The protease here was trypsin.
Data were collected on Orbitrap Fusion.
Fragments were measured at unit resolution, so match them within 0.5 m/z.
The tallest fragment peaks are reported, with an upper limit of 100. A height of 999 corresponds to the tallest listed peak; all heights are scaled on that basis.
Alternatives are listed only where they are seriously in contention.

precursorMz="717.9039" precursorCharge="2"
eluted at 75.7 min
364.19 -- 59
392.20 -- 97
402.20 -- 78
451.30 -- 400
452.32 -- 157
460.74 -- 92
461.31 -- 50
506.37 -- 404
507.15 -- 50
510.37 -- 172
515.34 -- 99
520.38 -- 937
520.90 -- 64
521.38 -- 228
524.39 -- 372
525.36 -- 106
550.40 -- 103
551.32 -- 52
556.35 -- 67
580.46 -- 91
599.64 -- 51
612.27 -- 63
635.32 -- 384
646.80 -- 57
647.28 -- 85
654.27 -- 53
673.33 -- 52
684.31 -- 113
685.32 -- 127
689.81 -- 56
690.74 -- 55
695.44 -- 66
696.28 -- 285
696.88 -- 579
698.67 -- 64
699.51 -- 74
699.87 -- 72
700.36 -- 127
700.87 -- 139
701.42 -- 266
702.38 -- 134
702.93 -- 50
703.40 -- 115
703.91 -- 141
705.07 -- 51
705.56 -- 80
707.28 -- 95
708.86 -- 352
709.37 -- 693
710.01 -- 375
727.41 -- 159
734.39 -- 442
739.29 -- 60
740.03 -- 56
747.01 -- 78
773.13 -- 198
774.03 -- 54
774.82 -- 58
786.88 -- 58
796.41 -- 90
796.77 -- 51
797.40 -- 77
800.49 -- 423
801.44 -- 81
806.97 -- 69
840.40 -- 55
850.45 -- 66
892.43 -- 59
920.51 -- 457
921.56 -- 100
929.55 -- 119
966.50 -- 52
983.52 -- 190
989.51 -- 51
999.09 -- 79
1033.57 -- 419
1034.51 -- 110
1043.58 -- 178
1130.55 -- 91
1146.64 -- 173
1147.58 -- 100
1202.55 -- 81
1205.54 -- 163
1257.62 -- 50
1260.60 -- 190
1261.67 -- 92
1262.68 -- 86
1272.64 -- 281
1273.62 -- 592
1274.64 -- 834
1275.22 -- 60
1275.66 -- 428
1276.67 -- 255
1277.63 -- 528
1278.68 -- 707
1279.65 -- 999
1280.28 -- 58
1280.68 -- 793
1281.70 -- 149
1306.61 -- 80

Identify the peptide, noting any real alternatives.
(tmtpro)-SNEVWILNR 99%

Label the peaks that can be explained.
- prec-18^2, 709.37
- b_5, 920.51
- b_4, 734.39
- y_6, 800.49
- b_6, 1033.57
- b_2, 506.37
- b_3, 635.32
- y_5, 701.42
- b_8, 1260.60
- y_8, 1043.58
- b_7, 1146.64
- y_5 isotope, 702.38
- y_7, 929.55
- b_6 isotope, 1034.51
- b_7 isotope, 1147.58
- b_5 isotope, 921.56
- y_4, 515.34
- b_1, 392.20
- b_8 isotope, 1261.67
- y_6 isotope, 801.44
- y_3, 402.20
- a_1, 364.19

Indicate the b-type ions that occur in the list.
b1, b2, b3, b4, b5, b6, b7 and b8.

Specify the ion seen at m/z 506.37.
The m/z 506.37 peak is b_2, meaning the first 2 residues (SN), charge 1+.